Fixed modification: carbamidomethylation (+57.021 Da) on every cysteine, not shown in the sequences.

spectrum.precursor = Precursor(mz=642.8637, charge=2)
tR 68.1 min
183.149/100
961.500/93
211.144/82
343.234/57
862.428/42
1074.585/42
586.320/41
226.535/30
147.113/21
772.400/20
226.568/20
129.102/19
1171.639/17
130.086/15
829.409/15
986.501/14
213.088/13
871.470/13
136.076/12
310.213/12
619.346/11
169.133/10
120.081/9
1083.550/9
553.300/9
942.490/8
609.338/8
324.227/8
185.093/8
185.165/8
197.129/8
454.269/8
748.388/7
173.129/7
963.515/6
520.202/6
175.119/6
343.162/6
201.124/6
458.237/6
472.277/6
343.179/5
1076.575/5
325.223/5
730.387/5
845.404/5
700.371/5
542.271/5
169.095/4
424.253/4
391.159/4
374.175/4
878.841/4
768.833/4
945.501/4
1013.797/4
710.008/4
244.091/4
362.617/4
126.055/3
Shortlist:
#1 IPIVNEFEPVK: 99%
Elemental formula: C61H97N13O17
Bonds covered: 9 of 10
Precursor neutral mass: 1283.713 Da
Residues whose order the peaks leave open: P9-V10
Fragment matches: 147.113: y1, 343.234: y3, 472.277: y4, 619.346: y5, 748.388: y6, 862.428: y7, 961.500: y8, 1074.585: y9, 1171.639: y10, 586.320: y10^2+, 211.144: b2, 324.227: b3, 942.490: b8, 129.102: y1-H2O, 130.086: y1-NH3, 325.223: y3-H2O, 454.269: y4-H2O, 845.404: y7-NH3, 183.149: a2, 169.133: int. PV-CO, 197.129: int. PV, 244.091: int. NE, 310.213: int. PIV, 343.162: int. VNE, 391.159: int. NEF, 424.253: int. PIVN, 520.202: int. NEFE, 553.300: int. PIVNE, 700.371: int. PIVNEF, 120.081: imm(F)
Likely co-fragmented peptide: LSPDVYSYLAR (2+), giving 175.119: y1, 201.124: b2, 609.338: y5, 772.400: y6, 871.470: y7, 986.501: y8, 1083.550: y9

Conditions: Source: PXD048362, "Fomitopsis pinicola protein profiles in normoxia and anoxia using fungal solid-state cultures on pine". Taxonomy: Fomitopsis pinicola. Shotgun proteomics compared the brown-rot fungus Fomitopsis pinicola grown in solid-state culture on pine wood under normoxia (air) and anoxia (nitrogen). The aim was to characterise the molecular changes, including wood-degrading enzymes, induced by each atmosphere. Proteins were cut into peptides with trypsin. The measurements were made on Orbitrap Exploris 480.